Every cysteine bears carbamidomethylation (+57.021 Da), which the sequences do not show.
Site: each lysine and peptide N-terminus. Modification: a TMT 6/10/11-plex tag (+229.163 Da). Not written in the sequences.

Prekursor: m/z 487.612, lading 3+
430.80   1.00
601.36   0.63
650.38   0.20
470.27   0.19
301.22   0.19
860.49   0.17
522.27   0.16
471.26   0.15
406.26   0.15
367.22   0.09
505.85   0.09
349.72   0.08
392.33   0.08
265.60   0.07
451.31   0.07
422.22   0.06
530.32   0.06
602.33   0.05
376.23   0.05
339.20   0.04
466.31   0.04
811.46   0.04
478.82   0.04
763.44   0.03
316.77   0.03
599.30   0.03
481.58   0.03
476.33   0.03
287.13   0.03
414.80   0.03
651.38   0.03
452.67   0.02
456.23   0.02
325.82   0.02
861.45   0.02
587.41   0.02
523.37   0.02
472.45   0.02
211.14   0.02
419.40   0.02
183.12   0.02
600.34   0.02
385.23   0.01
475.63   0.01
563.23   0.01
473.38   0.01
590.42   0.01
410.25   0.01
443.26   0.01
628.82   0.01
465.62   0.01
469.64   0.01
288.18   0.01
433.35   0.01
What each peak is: 430.80 is y7²⁺; 601.36 is b3; 650.38 is y5; 470.27 is b6²⁺; 301.22 is b3²⁺; 860.49 is y7; 522.27 is y4; 406.26 is b5²⁺; 367.22 is b1; 505.85 is b7²⁺; 349.72 is b4²⁺; 451.31 is y3; 530.32 is b2; 602.33 is b3 iso1; 339.20 is a1; 466.31 is y8²⁺; 811.46 is b5; 763.44 is y6; 651.38 is y5 iso1; 325.82 is y5²⁺; 861.45 is y7 iso1; 523.37 is y4 iso1
Call: HYAPLQAYLR (high, 99%)
PTMs: only the fixed ones; Molecular formula: C66[13C]4H106N17[15N]O16; Calculated monoisotopic mass: 1459.8139 Da; Explained intensity: 79%; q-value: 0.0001; Protein's organism: Homo sapiens; Observed mass: 1459.814 Da; Residues whose order the peaks leave open: Y8-R10

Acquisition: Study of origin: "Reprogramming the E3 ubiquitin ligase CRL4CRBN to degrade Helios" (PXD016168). Organism(s): Homo sapiens. Digestion of the proteins employed trypsin. Instrument: Orbitrap Fusion Lumos, CID. Fragment tolerance: 0.5 m/z.